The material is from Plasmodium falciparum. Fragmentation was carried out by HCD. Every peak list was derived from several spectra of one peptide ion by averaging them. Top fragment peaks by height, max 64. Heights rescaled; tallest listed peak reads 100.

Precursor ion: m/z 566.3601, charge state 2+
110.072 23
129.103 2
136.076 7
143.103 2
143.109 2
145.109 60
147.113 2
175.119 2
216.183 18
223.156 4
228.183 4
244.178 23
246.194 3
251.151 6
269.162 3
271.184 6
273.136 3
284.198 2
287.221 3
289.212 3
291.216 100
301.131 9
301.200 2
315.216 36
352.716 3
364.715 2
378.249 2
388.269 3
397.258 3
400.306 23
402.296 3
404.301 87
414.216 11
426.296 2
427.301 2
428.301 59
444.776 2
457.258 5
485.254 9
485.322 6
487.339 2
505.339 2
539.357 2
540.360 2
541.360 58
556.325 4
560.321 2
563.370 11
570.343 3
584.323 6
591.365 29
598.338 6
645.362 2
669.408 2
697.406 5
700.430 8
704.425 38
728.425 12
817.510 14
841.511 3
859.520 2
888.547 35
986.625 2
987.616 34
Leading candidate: (+144.10)-VALYHLK(+144.10) - high, 99%
Modified residues: an iTRAQ 4-plex tag on the N-terminus and an iTRAQ 4-plex tag on K7 | Calculated mass: 1130.7055 Da | Intensity explained: 84% | Backbone bonds with an ion: 6 of 6 | Source protein: Adenosylhomocysteinase (PFE1050w, P50250) | Protein's organism: Plasmodium falciparum | Residues the ladder does not order: none
Labelled peaks: 291.216: y1, 404.301: y2, 541.360: y3, 704.425: y4, 352.716: y4 2+, 817.510: y5, 888.547: y6, 444.776: y6 2+, 244.178: b1, 315.216: b2, 428.301: b3, 591.365: b4, 728.425: b5, 364.715: b5 2+, 841.511: b6, 216.183: a1, 287.221: a2, 400.306: a3, 563.370: a4, 700.430: a5, 223.156: int HL-CO, 251.151: int HL, 273.136: int YH-CO, 301.131: int YH, 414.216: int LYH, 485.254: int ALYH, 110.072: immonium H, 136.076: immonium Y, 145.109: intact tag